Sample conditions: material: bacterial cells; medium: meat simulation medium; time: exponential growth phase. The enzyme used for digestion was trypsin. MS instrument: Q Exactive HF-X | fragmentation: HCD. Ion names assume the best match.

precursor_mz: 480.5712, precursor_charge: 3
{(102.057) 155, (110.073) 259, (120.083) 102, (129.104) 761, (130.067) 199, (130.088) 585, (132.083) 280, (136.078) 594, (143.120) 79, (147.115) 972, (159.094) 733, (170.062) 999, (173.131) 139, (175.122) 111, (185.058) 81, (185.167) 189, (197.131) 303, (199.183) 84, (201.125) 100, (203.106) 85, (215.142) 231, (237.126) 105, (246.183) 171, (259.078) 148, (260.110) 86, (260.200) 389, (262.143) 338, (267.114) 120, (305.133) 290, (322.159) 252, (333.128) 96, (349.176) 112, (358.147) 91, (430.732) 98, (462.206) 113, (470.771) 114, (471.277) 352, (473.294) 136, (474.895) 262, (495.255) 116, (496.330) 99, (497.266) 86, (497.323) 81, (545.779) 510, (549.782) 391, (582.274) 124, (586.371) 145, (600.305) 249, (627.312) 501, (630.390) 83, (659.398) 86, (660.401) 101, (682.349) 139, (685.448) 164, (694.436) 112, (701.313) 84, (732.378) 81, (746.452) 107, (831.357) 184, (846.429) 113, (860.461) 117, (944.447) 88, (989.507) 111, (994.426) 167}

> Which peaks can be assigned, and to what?
147.115 -> y1; 260.200 -> y2; 860.461 -> y7; 430.732 -> y7^2; 989.507 -> y8; 495.255 -> y8^2; 545.779 -> y9^2; 627.312 -> y10^2; 129.104 -> y1-18; 130.088 -> y1-17; 322.159 -> a2; 474.895 -> p-17^3; 102.057 -> immonium E; 136.078 -> immonium Y; 159.094 -> immonium W

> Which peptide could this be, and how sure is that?
WYTEADREEIK (almost certain, 99%)